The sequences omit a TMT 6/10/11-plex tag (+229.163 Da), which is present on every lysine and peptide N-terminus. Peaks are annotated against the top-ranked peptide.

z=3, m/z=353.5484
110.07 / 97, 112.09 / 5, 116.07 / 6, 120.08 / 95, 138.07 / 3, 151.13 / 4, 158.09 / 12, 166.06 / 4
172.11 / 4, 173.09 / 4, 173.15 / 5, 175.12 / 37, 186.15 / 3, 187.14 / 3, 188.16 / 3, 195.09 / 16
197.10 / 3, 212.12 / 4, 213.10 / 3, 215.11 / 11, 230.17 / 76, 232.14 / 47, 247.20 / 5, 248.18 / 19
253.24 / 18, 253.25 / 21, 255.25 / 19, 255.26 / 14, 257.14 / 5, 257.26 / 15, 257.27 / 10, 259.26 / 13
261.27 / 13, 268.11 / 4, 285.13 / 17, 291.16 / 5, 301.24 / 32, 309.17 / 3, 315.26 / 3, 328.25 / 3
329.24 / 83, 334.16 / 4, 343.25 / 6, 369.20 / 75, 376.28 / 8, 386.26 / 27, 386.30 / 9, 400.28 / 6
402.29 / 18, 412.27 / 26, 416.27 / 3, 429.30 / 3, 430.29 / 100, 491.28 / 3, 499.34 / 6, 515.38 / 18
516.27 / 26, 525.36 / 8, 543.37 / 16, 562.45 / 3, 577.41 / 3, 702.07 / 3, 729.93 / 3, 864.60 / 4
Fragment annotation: {"175.12": "y1", "232.14": "y2", "369.20": "y3", "516.27": "y4", "329.24": "b1", "430.29": "b2", "543.37": "b3", "158.09": "y1-NH3", "215.11": "y2-NH3", "412.27": "b2-H2O", "525.36": "b3-H2O", "301.24": "a1", "402.29": "a2", "515.38": "a3", "195.09": "HG internal", "257.14": "FH-CO internal", "285.13": "FH internal", "110.07": "imm H", "112.09": "imm R-NH3", "120.08": "imm F", "230.17": "intact tag"}
Ranked matches:
1) VTLFHGR (99%)
Molecular formula: C46[13C]4H80N13[15N]O11; Calculated monoisotopic mass: 1057.6236 Da; Precursor error: -0.2 ppm; Explained intensity: 73%; Bonds covered: 6 of 6; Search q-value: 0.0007; Precursor neutral mass: 1057.623 Da; Residues whose order the peaks leave open: none

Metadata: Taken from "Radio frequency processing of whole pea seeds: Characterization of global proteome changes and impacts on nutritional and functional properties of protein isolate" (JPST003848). The material is from Lathyrus oleraceus subsp. oleraceus. Protein isolate from pea seeds, TMT labelling, fractionation into 8 fractions per plex, LC-MS/MS on Q Exactive. For digestion, trypsin was used. For these measurements the instrument was Q Exactive.